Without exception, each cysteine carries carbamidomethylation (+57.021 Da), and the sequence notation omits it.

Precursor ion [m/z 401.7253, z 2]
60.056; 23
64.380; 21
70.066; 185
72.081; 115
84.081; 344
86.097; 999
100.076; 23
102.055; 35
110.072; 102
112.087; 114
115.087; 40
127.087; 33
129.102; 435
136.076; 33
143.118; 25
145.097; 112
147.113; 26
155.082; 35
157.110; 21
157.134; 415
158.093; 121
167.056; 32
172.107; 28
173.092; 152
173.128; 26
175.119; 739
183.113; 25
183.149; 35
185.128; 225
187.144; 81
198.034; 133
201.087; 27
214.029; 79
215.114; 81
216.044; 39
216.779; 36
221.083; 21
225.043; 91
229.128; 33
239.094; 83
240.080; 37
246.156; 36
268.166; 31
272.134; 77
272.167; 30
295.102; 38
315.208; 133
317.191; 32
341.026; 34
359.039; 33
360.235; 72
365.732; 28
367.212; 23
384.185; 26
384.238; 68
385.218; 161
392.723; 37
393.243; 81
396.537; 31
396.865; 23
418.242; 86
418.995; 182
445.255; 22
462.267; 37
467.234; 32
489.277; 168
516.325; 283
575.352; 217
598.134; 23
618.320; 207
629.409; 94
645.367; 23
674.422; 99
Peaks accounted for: 86.097 imm L/I, 102.055 imm E, 112.087 imm R-17, 145.097 internal AT-28, 155.082 internal AT-18, 157.110 y1-18, 157.134 a2, 158.093 y1-17, 173.092 internal AT, 175.119 y1, 185.128 b2, 201.087 internal AE, 229.128 y2-17, 246.156 y2, 317.191 y3, 392.723 precursor-18^2+, 418.242 y4, 489.277 y5, 618.320 y6
Match: LAEATAAR
Probability correct: 99%
Theoretical neutral mass: 801.4345 Da
Error: +2.0 ppm
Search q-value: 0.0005
Protein: Uncharacterized protein (FRAAL3687, Q0RJI2)
Taxon: Frankia alni
Precursor neutral mass: 801.436 Da
Residues whose order the peaks leave open: L1-A2

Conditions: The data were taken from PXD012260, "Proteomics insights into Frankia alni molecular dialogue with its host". The analysed material came from Frankia alni ACN14a. Peptides were generated by digestion with trypsin. The peptides were measured on Q Exactive.